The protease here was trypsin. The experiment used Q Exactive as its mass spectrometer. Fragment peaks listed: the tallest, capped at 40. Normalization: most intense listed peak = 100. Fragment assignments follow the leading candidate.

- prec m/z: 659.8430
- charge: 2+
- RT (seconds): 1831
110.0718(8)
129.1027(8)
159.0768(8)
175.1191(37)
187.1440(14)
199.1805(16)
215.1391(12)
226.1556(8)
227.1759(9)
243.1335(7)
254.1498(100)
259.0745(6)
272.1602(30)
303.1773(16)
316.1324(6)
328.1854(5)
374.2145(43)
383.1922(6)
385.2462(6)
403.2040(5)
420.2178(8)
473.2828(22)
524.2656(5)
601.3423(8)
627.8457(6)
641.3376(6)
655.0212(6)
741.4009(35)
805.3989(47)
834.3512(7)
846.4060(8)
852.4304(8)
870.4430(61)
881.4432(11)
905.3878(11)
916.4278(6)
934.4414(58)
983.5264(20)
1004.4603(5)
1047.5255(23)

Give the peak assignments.
175.1191,y1 +R
303.1773,y2 +Q
374.2145,y3 +A
473.2828,y4 +V
601.3423,y5 +Q
805.3989,y7 +M(+15.99)G
403.2040,y7²⁺
934.4414,y8 +E
1047.5255,y9 +L
524.2656,y9²⁺
159.0768,b2 +GT
272.1602,b3 +L
385.2462,b4 +L
846.4060,b8
641.3376,y6-NH3
741.4009,y7-CH4SO
870.4430,y8-CH4SO
916.4278,y8-H2O
983.5264,y9-CH4SO
254.1498,b3-H2O
627.8457,precursor-CH4SO²⁺
187.1440,internal-TL-CO
199.1805,internal-LL-CO
215.1391,internal-TL
227.1759,internal-LL
243.1335,internal-LE

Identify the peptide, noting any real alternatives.
GTLLEM(+15.99)GQVAQR, probability 0.99

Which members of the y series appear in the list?
y1, y2, y3, y4, y5, y7, y8 and y9.

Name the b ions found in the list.
b2, b3, b4 and b8.

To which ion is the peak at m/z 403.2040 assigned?
mz=403.2040; ion=y7²⁺; description=the last 7 residues (MGQVAQR), charge 2+